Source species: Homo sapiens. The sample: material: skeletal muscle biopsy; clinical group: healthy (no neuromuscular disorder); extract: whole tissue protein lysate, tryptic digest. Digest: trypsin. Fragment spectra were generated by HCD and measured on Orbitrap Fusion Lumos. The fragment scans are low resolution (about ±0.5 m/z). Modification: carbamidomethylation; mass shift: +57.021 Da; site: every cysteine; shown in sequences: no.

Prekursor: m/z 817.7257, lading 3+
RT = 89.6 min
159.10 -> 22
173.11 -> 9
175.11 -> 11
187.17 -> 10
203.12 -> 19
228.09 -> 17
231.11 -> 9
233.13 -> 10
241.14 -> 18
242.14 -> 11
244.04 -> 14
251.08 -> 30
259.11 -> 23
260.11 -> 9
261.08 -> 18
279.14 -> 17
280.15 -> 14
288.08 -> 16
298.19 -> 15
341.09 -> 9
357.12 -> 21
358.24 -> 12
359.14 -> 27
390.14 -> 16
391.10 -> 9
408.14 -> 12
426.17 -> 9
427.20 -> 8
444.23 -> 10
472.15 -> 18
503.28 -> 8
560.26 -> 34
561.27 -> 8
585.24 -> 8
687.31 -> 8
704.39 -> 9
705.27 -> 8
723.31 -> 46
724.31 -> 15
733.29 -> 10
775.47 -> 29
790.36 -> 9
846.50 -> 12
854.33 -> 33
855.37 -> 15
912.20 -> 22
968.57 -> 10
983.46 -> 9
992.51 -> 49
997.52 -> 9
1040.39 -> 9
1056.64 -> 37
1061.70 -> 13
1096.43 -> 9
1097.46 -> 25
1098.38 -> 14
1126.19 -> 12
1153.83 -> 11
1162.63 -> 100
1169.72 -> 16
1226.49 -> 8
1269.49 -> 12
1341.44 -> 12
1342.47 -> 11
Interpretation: DGDAIINVQAIDEGWMYGTVQR
Conf.: secure, 99%
Lower-ranked matches: nothing close
PTMs: none | Calculated mass: 2450.1536 Da | Precursor mass error: +0.7 ppm | Explained intensity: 35% | Bonds covered: 15 of 21 | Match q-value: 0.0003 | Source protein: Nebulin (NEB, P20929) | Protein positions: 8489-8510
Explained peaks: 723.31: y6; 560.26: y5; 854.33: y7; 359.14: b4; 1097.46: y9; 159.10: imm W; 472.15: b5; 288.08: b3; 724.31: y6 M+1; 855.37: y7 M+1; 1098.38: y9 M+1; 1341.44: y11; 175.11: y1; 1342.47: y11 M+1; 173.11: b2; 997.52: b10; 341.09: b4-H2O; 1040.39: y8; 790.36: b15-H2O^2+; 585.24: b6; 1226.49: y10; 561.27: y5 M+1; 503.28: y4